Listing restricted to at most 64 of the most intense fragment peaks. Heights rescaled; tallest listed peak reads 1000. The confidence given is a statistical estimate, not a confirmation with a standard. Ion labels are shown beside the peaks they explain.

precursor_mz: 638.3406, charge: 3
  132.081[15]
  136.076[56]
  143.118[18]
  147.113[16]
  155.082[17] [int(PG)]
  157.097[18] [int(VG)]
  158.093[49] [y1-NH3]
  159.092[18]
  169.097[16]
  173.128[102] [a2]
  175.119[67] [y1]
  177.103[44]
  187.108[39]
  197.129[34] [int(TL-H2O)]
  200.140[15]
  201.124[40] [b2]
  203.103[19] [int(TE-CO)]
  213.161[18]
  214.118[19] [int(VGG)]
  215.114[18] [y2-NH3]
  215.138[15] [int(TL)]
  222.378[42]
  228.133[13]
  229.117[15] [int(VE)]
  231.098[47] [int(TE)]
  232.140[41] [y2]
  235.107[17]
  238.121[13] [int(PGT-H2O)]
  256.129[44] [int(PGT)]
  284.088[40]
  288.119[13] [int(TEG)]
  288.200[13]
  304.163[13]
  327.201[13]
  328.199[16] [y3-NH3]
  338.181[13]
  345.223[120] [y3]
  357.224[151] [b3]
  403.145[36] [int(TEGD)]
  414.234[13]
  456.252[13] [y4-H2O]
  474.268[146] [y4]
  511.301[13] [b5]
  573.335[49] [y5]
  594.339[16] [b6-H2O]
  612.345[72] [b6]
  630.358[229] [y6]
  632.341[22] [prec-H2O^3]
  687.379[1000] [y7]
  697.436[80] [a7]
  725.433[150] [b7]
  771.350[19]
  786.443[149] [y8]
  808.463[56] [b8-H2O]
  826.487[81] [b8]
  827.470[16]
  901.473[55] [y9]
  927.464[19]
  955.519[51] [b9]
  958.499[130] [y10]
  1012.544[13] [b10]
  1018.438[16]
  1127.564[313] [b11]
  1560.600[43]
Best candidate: SLRPGTLTEGDVGGVELGR - 99%
PTMs: none; Chemical formula: C80H137N25O29; Share of listed intensity explained: 87%; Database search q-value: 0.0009; Observed mass: 1912.000 Da; Peptide ends: one end was not made by the enzyme; Order not fixed by the main ion series: S1-L2, P4-G5

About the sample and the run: In terms of species, the sample is from Verticillium dahliae JR2. Experimental condition: strain: JR2; material: mycelium; medium: potato dextrose medium; time: 5 days growth; extract: GFP-Trap pull-down eluate. Proteins were subjected to digestion with trypsin. The data come from Q Exactive HF. These are deconvoluted peaks, so an ion of higher charge, the precursor included, can appear at its 1+ m/z.